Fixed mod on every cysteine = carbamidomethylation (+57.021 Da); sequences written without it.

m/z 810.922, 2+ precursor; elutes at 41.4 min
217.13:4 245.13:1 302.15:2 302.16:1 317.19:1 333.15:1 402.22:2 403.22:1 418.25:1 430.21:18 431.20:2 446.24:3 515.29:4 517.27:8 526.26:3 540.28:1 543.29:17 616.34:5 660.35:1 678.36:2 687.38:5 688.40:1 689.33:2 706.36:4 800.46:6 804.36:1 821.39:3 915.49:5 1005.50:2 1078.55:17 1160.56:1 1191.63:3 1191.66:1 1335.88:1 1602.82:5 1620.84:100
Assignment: PFGQIYDLAVAEAAR
Posterior probability: 0.99
Lower-ranked matches: none close
Elemental formula: C74H113N19O22
Source protein: HAD superfamily sugar phosphatase (CCNA_00742, A0A0H3C7P2)
Species: Caulobacter vibrioides
Measured neutral mass: 1619.829 Da
Residues the ladder does not order: P1-F2, A13-R15
Peak annotations: 217.13 [a2], 245.13 [b2], 302.15 [b3], 317.19 [y3], 333.15 [int(FGQ)], 430.21 [b4], 446.24 [y4], 515.29 [a5], 517.27 [y5], 526.26 [b5-17], 543.29 [b5], 616.34 [y6], 660.35 [y12^2+], 678.36 [a6], 687.38 [y7], 689.33 [b6-17], 706.36 [b6], 800.46 [y8], 804.36 [b7-17], 821.39 [b7], 915.49 [y9], 1005.50 [b9], 1078.55 [y10], 1191.63 [y11], 1620.84 [prec]

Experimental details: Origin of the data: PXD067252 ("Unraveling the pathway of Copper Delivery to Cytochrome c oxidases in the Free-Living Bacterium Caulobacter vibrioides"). Taxon: Caulobacter vibrioides NA1000. Sample conditions: strain: NA1000; material: whole cells. Proteolysis was carried out with trypsin. Instrument for these spectra: timsTOF Pro.